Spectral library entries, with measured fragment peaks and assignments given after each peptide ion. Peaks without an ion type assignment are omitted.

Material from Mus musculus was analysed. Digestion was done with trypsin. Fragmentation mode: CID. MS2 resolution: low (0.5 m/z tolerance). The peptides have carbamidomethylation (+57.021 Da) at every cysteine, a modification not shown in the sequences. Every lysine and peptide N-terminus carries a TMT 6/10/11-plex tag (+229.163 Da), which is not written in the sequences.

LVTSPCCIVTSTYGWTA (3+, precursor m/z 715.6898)
579.09 6 y5-H2O
580.70 49 b8^2
597.12 16 y5
630.33 100 b9^2 or b4
680.81 89 b10^2
698.02 69 y6
699.21 12 y6 isotope
724.39 7 b11^2
765.74 38 b12-H2O^2
775.02 9 b12^2
785.09 13 y7
847.33 41 b13-H2O^2
856.15 11 b13^2
884.89 45 b14^2
886.18 25 y8
968.79 15 b15-H2O^2
977.97 97 b15^2
985.22 14 y9
986.22 6 y9 isotope
1028.61 26 b16^2
1047.27 7 b7
Conf.: almost certain

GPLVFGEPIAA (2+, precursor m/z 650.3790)
371.21 49 y4
372.14 3 y4 isotope
497.19 2 b3
557.17 11 y6
596.34 21 b4
641.33 28 precursor-H2O^2
704.24 16 y7
743.34 17 b5
800.25 2 b6
929.52 100 b7
1139.69 11 b9
Conf.: almost certain